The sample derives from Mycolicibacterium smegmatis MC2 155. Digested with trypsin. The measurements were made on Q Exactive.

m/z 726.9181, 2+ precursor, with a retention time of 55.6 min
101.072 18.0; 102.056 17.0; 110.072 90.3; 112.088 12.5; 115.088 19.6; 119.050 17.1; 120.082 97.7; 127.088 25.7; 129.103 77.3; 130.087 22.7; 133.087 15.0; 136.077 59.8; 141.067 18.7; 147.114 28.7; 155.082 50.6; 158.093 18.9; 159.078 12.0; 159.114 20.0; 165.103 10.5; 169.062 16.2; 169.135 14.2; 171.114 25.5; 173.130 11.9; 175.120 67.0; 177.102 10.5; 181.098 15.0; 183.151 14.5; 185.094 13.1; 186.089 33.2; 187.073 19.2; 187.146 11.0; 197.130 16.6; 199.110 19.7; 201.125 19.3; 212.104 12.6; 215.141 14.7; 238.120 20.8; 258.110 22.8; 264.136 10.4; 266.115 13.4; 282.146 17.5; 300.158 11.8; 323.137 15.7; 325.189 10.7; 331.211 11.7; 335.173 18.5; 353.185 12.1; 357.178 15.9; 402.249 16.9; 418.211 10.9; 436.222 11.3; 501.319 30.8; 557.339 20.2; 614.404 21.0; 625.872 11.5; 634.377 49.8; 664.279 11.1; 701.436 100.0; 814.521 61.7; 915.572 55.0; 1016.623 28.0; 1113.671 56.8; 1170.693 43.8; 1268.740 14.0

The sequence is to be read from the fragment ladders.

A neutral mass of 1451.822 Da follows from the precursor at m/z 726.9181 with charge 2+.

Series: y; read from: C-terminus; start: water plus a proton (19.018):
y1 175.120: +156.102 = R
y 331.211: +156.091 = a mass that would fit R, or G + V
y 402.249: +71.038 = A
y 501.319: +99.070 = V
y 614.404: +113.085 = L/I
y 701.436: +87.032 = S
y 814.521: +113.085 = L/I
y 915.572: +101.051 = T
y 1016.623: +101.051 = T
y 1113.671: +97.048 = P
y 1170.693: +57.022 = G
MH+ - last y ion: 282.14 = an unresolved gap

Sequence with mass gaps: [gap 282.14]GPTTLSLVA[gap 156.091]R. Each L may be isoleucine.

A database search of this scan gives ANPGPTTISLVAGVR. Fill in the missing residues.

282.14 = ANP (calculated 282.133)
156.091 = GV (calculated 156.090)
Peptide mass: 1451.810 Da (calculated).

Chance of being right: 99%
Ion assignments: 112.088 imm(R-NH3) | 158.093 a2 | 169.062 b2-NH3 | 175.120 y1 | 186.089 b2 | 266.115 b3-NH3 | 282.146 internal PTT-H2O | 300.158 internal PTT | 323.137 b4-NH3 | 331.211 y3 | 353.185 internal PGPT | 357.178 internal GPTT | 402.249 y4 | 501.319 y5 | 557.339 y11^2+ | 614.404 y6 | 634.377 y13^2+ | 701.436 y7 | 814.521 y8 | 915.572 y9 | 1016.623 y10 | 1113.671 y11 | 1170.693 y12